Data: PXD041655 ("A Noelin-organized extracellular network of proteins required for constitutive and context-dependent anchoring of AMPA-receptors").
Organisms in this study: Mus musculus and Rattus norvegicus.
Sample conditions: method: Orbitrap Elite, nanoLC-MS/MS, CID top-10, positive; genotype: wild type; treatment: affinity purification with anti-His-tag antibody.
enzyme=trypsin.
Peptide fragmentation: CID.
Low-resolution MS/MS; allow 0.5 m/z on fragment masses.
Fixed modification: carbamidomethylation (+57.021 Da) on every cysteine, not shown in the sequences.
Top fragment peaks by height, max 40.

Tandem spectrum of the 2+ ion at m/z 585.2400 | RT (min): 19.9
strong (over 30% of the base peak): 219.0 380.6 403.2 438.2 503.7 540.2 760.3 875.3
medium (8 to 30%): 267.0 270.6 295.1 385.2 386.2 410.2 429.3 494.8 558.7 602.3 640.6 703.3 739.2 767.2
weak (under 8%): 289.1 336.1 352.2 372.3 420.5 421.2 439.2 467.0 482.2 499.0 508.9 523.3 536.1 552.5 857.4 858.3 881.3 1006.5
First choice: YMDGYHNNR - 99%
PTMs: none; Precursor mass error: -5.6 ppm; Intensity explained: 84%; Order not shown by the fragments: N8-R9
Peak labels:
| m/z | ion |
|---|---|
| 267.0 | a2 |
| 270.6 | y4^2 |
| 289.1 | y2 |
| 295.1 | b2 |
| 352.2 | y5^2 |
| 380.6 | y6^2 |
| 385.2 | y3-H2O |
| 403.2 | y3 |
| 410.2 | b3 |
| 429.3 | y7-H2O^2 |
| 438.2 | y7^2 |
| 467.0 | b4 |
| 494.8 | y8-H2O^2 |
| 503.7 | y8^2 |
| 523.3 | y4-NH3 |
| 540.2 | y4 |
| 602.3 | a5 |
| 703.3 | y5 |
| 760.3 | y6 |
| 767.2 | b6 |
| 857.4 | y7-H2O |
| 858.3 | y7-NH3 |
| 875.3 | y7 |
| 881.3 | b7 |
| 1006.5 | y8 |